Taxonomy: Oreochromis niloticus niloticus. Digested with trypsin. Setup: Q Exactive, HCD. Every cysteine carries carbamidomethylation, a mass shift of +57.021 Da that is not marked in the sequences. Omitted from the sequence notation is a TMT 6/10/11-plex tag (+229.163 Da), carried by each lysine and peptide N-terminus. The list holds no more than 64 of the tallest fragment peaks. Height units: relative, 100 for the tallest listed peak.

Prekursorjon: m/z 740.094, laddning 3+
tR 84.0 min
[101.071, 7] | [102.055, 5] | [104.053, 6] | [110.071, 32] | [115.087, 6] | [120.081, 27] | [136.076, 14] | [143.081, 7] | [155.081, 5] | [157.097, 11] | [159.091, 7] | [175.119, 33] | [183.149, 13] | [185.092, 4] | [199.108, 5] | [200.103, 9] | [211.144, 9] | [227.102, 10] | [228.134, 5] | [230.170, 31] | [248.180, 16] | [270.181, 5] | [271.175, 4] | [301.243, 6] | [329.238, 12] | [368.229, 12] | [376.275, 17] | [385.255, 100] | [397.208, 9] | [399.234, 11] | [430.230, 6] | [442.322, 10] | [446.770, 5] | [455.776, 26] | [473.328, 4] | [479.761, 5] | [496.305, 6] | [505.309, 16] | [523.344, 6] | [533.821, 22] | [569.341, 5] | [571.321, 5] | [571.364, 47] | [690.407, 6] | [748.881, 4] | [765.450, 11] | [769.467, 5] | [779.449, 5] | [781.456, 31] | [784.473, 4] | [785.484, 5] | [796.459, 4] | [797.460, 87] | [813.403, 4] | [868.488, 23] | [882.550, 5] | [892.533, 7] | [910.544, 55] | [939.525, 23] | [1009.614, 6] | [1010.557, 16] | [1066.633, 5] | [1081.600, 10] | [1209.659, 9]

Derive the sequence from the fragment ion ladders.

The precursor is at m/z 740.094, its charge is 3+, and its neutral mass is 2217.260 Da.

y-ion ladder, read starting at the C-terminus, from H2O plus a proton (19.018):
y1 175.119: +156.101 = R
y3 385.255: +210.136 = a gap, perhaps L/I + P
y? 571.321: +186.066 = a gap, perhaps W, or A + D, or E + G
y? 781.456: +210.135 = a gap, perhaps L/I + P
y? 868.488: +87.032 = S
y? 939.525: +71.037 = A
y? 1010.557: +71.032 = A
y? 1081.600: +71.043 = A
y? 1209.659: +128.059 = a gap, perhaps Q, or A + G
From the last y ion to the intact peptide (MH+): 1008.61 = a gap of unknown composition

b ladder, read from the N-terminal end, beginning with a proton (1.007):
b1 329.238: +328.231 = V with the terminal +229.16
b2 442.322: +113.084 = L/I
b3 571.364: +129.042 = E
b5 797.460: +226.096 = a gap, perhaps E + P
b6 910.544: +113.084 = L/I
b7 1009.614: +99.070 = V
b8 1066.633: +57.019 = G

b 1066.633 plus y 1081.600 differs from the neutral mass plus two protons by 71.04 = A

These steps get as far as VLE<226.096>LVGAAAAS<210.135><186.066><210.136>R, leaving the gaps open. Mass does not tell L from I, so L stands for either.

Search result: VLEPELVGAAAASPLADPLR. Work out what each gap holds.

PE weighs 226.095, for the gap of 226.096.
PL weighs 210.137, for the gap of 210.135.
AD weighs 186.064, for the gap of 186.066.
PL weighs 210.137, for the gap of 210.136.
The whole peptide comes to 2217.257 Da, against 2217.260 measured.

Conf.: secure
Identified fragments: 102.055 imm. E; 115.087 internal AA-CO; 143.081 internal AA; 157.097 internal VG; 175.119 y(1); 183.149 internal PL-CO; 185.092 internal SP; 199.108 internal EP-CO; 200.103 internal GAA; 211.144 internal PL; 227.102 internal EP; 228.134 internal VGA; 230.170 intact tag; 270.181 internal LVG; 271.175 y(2)-NH3; 301.243 a(1); 329.238 b(1); 368.229 y(3)-NH3; 385.255 y(3); 397.208 internal PLAD; 442.322 b(2); 571.321 y(5); 571.364 b(3); 769.467 a(5); 779.449 b(5)-H2O; 781.456 y(7); 797.460 b(5); 868.488 y(8); 882.550 a(6); 892.533 b(6)-H2O; 910.544 b(6); 939.525 y(9); 1009.614 b(7); 1010.557 y(10); 1066.633 b(8); 1081.600 y(11); 1209.659 y(13)